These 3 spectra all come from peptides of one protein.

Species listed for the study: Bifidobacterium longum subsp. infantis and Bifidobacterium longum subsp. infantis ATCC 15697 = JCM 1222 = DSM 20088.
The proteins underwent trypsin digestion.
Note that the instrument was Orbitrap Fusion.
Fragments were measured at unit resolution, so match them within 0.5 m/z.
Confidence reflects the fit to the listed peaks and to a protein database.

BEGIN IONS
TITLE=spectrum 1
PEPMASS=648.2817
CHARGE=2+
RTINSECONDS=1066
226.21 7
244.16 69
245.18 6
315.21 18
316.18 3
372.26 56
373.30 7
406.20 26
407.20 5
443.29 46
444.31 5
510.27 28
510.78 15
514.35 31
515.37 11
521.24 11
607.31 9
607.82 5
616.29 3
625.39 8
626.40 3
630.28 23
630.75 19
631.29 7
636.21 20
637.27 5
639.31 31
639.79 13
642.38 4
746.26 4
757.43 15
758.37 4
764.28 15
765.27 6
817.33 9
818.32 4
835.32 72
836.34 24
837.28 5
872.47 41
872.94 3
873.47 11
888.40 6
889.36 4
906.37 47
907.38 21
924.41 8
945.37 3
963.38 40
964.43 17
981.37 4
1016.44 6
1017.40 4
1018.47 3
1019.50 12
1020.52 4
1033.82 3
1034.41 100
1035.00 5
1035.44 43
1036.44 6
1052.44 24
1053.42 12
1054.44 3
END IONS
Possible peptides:
1. EFM(ox)DDQAAGAPK (prob. 0.99)
Annotated peaks:
244.16	y2
315.21	y3
372.26	y4
443.29	y5
514.35	y6
642.38	y7
757.43	y8
872.47	y9
1019.50	y10
510.27	y10 2+
924.41	b8
981.37	b9
1052.44	b10
226.21	y2-H2O
625.39	y7-NH3
406.20	b3-H2O
521.24	b4-H2O
636.21	b5-H2O
764.28	b6-H2O
835.32	b7-H2O
906.37	b8-H2O
963.38	b9-H2O
1034.41	b10-H2O
639.31	p-H2O 2+
373.30	y4 isotope
444.31	y5 isotope
515.37	y6 isotope
626.40	y7-NH3 isotope
637.27	b5-H2O isotope
758.37	y8 isotope
964.43	b9-H2O isotope
1020.52	y10 isotope
1053.42	b10 isotope

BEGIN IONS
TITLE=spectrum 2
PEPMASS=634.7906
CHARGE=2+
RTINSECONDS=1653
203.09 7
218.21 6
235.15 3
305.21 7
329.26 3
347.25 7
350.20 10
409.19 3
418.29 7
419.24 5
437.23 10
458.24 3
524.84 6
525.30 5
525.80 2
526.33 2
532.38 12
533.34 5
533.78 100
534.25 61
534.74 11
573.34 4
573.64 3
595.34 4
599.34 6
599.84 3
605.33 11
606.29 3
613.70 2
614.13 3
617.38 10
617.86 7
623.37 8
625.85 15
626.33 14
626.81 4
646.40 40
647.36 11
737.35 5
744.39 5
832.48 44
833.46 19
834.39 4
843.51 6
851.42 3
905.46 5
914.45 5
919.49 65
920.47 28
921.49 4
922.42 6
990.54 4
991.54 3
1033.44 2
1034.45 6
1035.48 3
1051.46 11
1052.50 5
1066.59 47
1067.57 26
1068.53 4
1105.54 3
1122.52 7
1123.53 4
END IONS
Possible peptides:
1. AMFSWNNAEAK (prob. 0.99)
Annotated peaks:
218.21	y2
347.25	y3
418.29	y4
532.38	y5
646.40	y6
832.48	y7
919.49	y8
1066.59	y9
533.78	y9 2+
599.34	y10 2+
203.09	b2
350.20	b3
437.23	b4
623.37	b5
737.35	b6
851.42	b7
922.42	b8
1051.46	b9
1122.52	b10
329.26	y3-H2O
605.33	b5-H2O
905.46	b8-NH3
1033.44	b9-H2O
1034.45	b9-NH3
1105.54	b10-NH3
409.19	a4
595.34	a5
625.85	p-H2O 2+
533.34	y5 isotope
606.29	b5-H2O isotope
647.36	y6 isotope
833.46	y7 isotope
920.47	y8 isotope
1035.48	b9-NH3 isotope
1052.50	b9 isotope
1067.57	y9 isotope
1123.53	b10 isotope

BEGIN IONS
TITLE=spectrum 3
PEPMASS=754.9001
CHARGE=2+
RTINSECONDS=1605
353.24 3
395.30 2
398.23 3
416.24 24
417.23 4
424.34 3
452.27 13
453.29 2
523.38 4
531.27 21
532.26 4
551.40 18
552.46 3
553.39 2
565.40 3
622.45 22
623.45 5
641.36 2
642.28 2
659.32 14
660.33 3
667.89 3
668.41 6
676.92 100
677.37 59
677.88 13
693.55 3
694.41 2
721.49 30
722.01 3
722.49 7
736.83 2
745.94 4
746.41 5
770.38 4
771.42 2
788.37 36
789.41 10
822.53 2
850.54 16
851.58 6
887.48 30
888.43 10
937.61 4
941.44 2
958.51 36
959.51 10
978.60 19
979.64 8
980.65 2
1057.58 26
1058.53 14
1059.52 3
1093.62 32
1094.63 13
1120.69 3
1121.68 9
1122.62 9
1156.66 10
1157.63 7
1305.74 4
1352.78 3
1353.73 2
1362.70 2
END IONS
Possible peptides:
1. GVPVVVAVEQDPDGK (prob. 0.99)
Annotated peaks:
416.24	y4
531.27	y5
659.32	y6
788.37	y7
887.48	y8
958.51	y9
1057.58	y10
1156.66	y11
1352.78	y13
676.92	y13 2+
353.24	b4
452.27	b5
551.40	b6
622.45	b7
721.49	b8
850.54	b9
978.60	b10
1093.62	b11
1305.74	b13
1362.70	b14
398.23	y4-H2O
641.36	y6-H2O
642.28	y6-NH3
770.38	y7-H2O
941.44	y9-NH3
667.89	y13-H2O 2+
424.34	a5
523.38	a6
693.55	a8
745.94	p-H2O 2+
417.23	y4 isotope
453.29	b5 isotope
532.26	y5 isotope
552.46	b6 isotope
623.45	b7 isotope
660.33	y6 isotope
789.41	y7 isotope
851.58	b9 isotope
888.43	y8 isotope
959.51	y9 isotope
979.64	b10 isotope
1058.53	y10 isotope
1094.63	b11 isotope
1157.63	y11 isotope
1353.73	y13 isotope

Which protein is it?
Ketol-acid reductoisomerase (NADP(+)) 2 (ilvC2, Q8G6V1, Bifidobacterium longum).

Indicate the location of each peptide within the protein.
GVPVVVAVEQDPDGK (147-161), EFMDDQAAGAPK (289-300), AMFSWNNAEAK (322-332).

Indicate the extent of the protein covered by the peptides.
Coverage: 38 of 350 residues, 11%.